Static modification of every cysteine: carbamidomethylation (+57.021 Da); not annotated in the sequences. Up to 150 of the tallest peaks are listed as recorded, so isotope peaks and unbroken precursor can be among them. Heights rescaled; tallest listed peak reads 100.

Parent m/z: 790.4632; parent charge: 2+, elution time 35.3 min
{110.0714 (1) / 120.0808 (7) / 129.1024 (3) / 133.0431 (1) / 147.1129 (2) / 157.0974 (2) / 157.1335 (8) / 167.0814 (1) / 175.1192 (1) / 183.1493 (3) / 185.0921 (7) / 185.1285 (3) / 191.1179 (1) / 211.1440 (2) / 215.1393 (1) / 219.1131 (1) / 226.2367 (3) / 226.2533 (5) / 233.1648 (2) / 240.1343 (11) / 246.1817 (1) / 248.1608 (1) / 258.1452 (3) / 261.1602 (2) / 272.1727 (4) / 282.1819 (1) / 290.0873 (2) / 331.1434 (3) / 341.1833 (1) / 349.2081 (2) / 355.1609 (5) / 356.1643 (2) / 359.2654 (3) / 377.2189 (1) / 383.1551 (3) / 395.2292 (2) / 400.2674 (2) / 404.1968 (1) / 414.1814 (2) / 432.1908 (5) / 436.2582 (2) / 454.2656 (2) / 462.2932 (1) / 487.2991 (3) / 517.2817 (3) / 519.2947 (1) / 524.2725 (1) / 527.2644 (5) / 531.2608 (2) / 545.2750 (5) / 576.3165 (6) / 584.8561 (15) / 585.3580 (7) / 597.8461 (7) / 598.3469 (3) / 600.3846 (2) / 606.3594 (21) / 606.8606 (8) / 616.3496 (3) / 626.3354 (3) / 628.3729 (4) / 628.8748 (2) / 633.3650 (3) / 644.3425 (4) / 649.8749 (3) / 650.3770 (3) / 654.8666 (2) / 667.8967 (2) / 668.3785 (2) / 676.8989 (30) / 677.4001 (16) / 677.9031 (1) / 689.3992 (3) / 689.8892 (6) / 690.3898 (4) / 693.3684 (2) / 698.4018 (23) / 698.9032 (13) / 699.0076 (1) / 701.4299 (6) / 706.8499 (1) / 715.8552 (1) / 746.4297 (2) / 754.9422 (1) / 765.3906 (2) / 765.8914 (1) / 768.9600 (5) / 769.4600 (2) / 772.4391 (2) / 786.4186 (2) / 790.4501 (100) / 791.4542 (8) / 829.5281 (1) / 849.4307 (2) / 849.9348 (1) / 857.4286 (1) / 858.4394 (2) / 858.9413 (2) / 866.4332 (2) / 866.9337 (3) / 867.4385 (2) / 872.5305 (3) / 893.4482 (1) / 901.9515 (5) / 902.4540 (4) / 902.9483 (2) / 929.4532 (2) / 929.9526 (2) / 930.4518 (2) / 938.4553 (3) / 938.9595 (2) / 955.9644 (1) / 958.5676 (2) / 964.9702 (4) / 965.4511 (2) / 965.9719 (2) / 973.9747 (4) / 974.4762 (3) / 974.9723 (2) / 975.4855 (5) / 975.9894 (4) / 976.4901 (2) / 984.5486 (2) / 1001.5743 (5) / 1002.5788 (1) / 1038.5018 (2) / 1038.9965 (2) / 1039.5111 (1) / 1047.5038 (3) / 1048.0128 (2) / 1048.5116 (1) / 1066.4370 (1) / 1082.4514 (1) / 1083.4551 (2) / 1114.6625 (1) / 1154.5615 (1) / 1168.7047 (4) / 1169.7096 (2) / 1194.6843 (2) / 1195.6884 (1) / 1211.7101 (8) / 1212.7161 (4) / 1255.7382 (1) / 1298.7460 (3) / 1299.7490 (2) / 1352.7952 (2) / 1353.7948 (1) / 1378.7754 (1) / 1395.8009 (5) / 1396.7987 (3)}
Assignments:
| m/z | ion |
|---|---|
| 175.1192 | y1 |
| 272.1727 | y2 |
| 400.2674 | y3 |
| 487.2991 | y4 |
| 600.3846 | y5 |
| 701.4299 | y6 |
| 872.5305 | y7 |
| 1001.5743 | y8 |
| 1114.6625 | y9 |
| 1211.7101 | y10 |
| 606.3594 | y10++ |
| 1298.7460 | y11 |
| 649.8749 | y11++ |
| 1395.8009 | y12 |
| 698.4018 | y12++ |
| 754.9422 | y13++ |
| 185.1285 | b2 |
| 282.1819 | b3 |
| 984.5486 | y8-NH3 |
| 1194.6843 | y10-NH3 |
| 597.8461 | y10-NH3++ |
| 1378.7754 | y12-NH3 |
| 689.3992 | y12-H2O++ |
| 689.8892 | y12-NH3++ |
| 746.4297 | y13-NH3++ |
| 157.1335 | a2 |
| 395.2292 | LPSP internal |
| 524.2725 | PSPIE internal |
| 598.3469 | y10-NH3++ 13C |
| 606.8606 | y10++ 13C |
| 650.3770 | y11++ 13C |
| 690.3898 | y12-NH3++ 13C |
| 698.9032 | y12++ 13C |
| 1002.5788 | y8 13C |
| 1195.6884 | y10-NH3 13C |
| 1212.7161 | y10 13C |
| 1299.7490 | y11 13C |
| 1396.7987 | y12 13C |
Possible sequences:
* ALPSPIEK(carb)TISKPR (fairly confident)
Molecular formula: C70H122N20O21
Precursor error: +1.6 ppm
Matched intensity: 28%
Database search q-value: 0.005
Measured neutral mass: 1578.912 Da
Order not shown by the fragments: none

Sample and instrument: The analysed material came from Homo sapiens. The proteins were cleaved with trypsin. Instrument used: Orbitrap Exploris 480. Fragmentation used: HCD.